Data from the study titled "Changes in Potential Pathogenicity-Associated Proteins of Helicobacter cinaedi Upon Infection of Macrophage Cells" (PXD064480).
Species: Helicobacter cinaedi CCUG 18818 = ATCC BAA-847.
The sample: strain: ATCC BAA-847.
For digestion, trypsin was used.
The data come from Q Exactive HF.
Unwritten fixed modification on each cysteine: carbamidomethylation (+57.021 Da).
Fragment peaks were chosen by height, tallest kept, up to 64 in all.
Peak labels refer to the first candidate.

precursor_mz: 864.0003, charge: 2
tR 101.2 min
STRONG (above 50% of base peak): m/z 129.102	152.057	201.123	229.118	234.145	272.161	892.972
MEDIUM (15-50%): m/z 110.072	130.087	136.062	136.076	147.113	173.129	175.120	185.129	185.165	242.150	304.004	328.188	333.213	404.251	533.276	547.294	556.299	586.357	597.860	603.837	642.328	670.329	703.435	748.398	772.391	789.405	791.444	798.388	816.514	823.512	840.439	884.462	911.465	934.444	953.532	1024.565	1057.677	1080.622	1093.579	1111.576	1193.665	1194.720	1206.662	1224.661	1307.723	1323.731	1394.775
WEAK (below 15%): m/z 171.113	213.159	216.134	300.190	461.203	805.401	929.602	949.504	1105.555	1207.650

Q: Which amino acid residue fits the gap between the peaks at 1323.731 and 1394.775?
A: The spacing of 71.044 matches alanine (A), whose residue mass is 71.037.

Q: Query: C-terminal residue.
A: Residue: lysine (K).

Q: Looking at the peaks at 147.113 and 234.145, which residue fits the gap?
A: Peak-to-peak difference 87.032; matches serine (S), residue mass 87.032.

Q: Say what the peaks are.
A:
147.113: y(1)
234.145: y(2)
333.213: y(3)
404.251: y(4)
703.435: y(7)
816.514: y(8)
929.602: y(9)
1057.677: y(10)
1194.720: y(11)
597.860: y(11)++
185.129: b(2)
533.276: b(5)
670.329: b(6)
798.388: b(7)
911.465: b(8)
1024.565: b(9)
1111.576: b(10)
556.299: b(10)++
1224.661: b(11)
1323.731: b(12)
1394.775: b(13)
129.102: y(1)-H2O
130.087: y(1)-NH3
216.134: y(2)-H2O
1093.579: b(10)-H2O
547.294: b(10)-H2O++
1206.662: b(11)-H2O
1207.650: b(11)-NH3
603.837: b(11)-H2O++
171.113: internal VA
173.129: internal IS-CO
185.165: internal LV-CO
201.123: internal IS
213.159: internal LV
242.150: internal QI
300.190: internal SLV
110.072: immonium H
136.076: immonium Y

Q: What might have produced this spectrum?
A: LAYNAHQIISLVAVSK
Posterior probability: 0.99
Alternative assignments: none in contention

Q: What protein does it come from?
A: Pyridoxal phosphate homeostasis protein (HCBAA847_0881, A0AAI8MMP5), residues 18 to 33; it is shared, with other genes numbering 1.

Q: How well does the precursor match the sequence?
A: Using the theoretical m/z of 863.9962, one obtains an error of +4.8 ppm.